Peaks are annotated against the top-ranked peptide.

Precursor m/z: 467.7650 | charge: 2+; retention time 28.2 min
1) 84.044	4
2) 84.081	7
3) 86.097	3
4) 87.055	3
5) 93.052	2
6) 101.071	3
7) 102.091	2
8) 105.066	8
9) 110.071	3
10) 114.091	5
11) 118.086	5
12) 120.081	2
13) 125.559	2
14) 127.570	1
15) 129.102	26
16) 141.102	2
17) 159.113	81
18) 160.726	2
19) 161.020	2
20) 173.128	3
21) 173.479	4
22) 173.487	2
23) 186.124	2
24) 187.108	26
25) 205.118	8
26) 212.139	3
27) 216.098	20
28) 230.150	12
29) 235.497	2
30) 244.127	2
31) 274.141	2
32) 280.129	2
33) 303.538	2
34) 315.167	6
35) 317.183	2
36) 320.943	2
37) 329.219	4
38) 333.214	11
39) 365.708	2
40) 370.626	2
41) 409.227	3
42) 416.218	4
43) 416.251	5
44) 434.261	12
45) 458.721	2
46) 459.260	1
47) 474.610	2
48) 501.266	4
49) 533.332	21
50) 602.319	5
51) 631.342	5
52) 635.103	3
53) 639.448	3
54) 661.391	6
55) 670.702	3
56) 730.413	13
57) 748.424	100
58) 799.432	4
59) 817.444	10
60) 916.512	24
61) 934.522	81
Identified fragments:
mz,ion
118.09,y1 +V
205.12,y2 +S
333.21,y3 +K
434.26,y4 +T
533.33,y5 +V
661.39,y6 +Q
748.42,y7 +S
187.11,b2 +SV
274.14,b3 +S
501.27,b5 +QV
602.32,b6 +T
730.41,b7 +K
365.71,b7++
817.44,b8 +S
409.23,b8++
416.25,y4-H2O
799.43,b8-H2O
159.11,a2
934.52,precursor
212.14,int TK-H2O
216.10,int SQ
230.15,int TK
315.17,int VSQ
317.18,int TKS
329.22,int VTK
416.22,int SQVT
84.04,Q-NH3 immonium
84.08,K-NH3 immonium
101.07,Q immonium
Interpretation: SVSQVTKSV, probability 99%
Modified residues: none | Formula: C39H71N11O15 | Mass error: +2.5 ppm | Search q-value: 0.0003 | Protein: Targeting protein for Xklp2 (TPX2, Q9ULW0) | Position in protein: 250-258 | Measured neutral mass: 933.515 Da

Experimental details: Species of origin: Homo sapiens. The study characterises the HLA class I immunopeptidome of an Ewing sarcoma cell line expressing HLA-A*02:01 to find presented epitopes of the tumour-associated antigen LOXHD1. Cells were analysed before and after interferon gamma exposure, and the eluted peptides were fractionated into pools before LC-MS. Sample details: run type: fraction series; strain: SK-N-MC expressing HLA-A*02:01; material: cells; health: Ewing sarcoma; treatment: untreated; extract: HLA class I peptides (bb7.2 immunoprecipitation); fraction: 1. The spectra come from peptides that were not subjected to protease digestion. Instrument = Orbitrap Fusion.